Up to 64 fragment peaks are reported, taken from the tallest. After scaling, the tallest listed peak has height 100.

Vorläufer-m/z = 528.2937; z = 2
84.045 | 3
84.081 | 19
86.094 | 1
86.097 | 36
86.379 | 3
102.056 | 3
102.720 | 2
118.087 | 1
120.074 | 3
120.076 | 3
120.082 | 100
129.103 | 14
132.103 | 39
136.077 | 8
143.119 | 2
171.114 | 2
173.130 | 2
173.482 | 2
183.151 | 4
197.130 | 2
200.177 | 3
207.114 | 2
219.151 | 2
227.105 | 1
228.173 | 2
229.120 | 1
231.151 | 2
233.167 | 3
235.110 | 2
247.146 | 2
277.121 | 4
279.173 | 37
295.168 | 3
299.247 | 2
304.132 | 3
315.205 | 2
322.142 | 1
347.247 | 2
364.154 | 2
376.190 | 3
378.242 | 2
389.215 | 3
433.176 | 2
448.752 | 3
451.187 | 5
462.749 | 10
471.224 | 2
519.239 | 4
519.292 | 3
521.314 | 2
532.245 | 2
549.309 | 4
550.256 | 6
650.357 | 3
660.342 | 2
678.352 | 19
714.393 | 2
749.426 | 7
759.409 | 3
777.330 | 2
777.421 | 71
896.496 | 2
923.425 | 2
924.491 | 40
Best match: KVSSFEVFL
Assignment confidence: 0.99
Mods: none
Calculated monoisotopic mass: 1054.5699 Da
Share of listed intensity explained: 84%
Cleavages seen: 6 of 8
Species: Homo sapiens
Neutral mass: 1054.573 Da
Order not shown by the fragments: K1-V2, S4-F5
Fragment assignments:
84.045 | 3 immonium E-H2O
84.081 | 19 immonium K-NH3
86.094 | 1 ?
86.097 | 36 immonium L/I
86.379 | 3 ?
102.056 | 3 immonium E
102.720 | 2 ?
118.087 | 1 ?
120.074 | 3 ?
120.076 | 3 ?
120.082 | 100 immonium F
129.103 | 14 ?
132.103 | 39 y1
136.077 | 8 ?
143.119 | 2 ?
171.114 | 2 ?
173.130 | 2 ?
173.482 | 2 ?
183.151 | 4 ?
197.130 | 2 ?
200.177 | 3 a2
207.114 | 2 int SF-CO
219.151 | 2 int VF-CO
227.105 | 1 ?
228.173 | 2 b2
229.120 | 1 int EV
231.151 | 2 ?
233.167 | 3 ?
235.110 | 2 int SF
247.146 | 2 int VF
277.121 | 4 int FE
279.173 | 37 y2
295.168 | 3 ?
299.247 | 2 ?
304.132 | 3 int SSF-H2O
315.205 | 2 b3
322.142 | 1 int SSF
347.247 | 2 ?
364.154 | 2 int SFE
376.190 | 3 int FEV
378.242 | 2 y3
389.215 | 3 b7++
433.176 | 2 ?
448.752 | 3 ?
451.187 | 5 int SSFE
462.749 | 10 b8++
471.224 | 2 ?
519.239 | 4 ?
519.292 | 3 parent-H2O++
521.314 | 2 a5
532.245 | 2 ?
549.309 | 4 b5
550.256 | 6 ?
650.357 | 3 a6
660.342 | 2 b6-H2O
678.352 | 19 b6
714.393 | 2 ?
749.426 | 7 a7
759.409 | 3 b7-H2O
777.330 | 2 ?
777.421 | 71 b7
896.496 | 2 a8
923.425 | 2 ?
924.491 | 40 b8

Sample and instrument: Species of origin: Homo sapiens. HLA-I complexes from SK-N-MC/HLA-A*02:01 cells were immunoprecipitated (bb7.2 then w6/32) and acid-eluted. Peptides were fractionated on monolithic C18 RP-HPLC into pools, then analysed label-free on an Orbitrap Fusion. Sample conditions: run type: fraction series; strain: SK-N-MC expressing HLA-A*02:01; material: cells; health: Ewing sarcoma; treatment: interferon gamma; dose: 100 IU/mL; time: 24 h; extract: HLA class I peptides (bb7.2 immunoprecipitation); fraction: 3. Measurement was carried out with no protease digestion. The measurements used Orbitrap Fusion as the mass spectrometer and HCD for fragmentation.